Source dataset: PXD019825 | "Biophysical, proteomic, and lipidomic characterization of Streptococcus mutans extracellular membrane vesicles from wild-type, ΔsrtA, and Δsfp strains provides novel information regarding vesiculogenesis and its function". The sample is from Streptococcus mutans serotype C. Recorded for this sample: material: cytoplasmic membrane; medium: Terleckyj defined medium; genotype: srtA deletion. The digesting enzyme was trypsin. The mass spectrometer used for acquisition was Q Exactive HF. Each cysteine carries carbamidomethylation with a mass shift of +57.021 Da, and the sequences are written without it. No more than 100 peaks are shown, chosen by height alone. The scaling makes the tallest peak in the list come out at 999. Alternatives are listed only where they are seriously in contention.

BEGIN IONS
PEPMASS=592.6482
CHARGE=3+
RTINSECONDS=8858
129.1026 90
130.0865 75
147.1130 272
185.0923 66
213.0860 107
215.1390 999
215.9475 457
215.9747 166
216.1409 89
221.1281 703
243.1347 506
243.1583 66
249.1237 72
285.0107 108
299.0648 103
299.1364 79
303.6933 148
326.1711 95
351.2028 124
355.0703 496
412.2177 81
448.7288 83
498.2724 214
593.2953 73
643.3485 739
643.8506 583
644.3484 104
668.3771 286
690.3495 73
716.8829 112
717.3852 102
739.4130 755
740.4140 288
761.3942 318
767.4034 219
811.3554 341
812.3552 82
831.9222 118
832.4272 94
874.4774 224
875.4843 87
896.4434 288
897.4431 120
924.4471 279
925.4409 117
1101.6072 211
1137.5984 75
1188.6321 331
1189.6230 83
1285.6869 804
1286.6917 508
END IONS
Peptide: not identified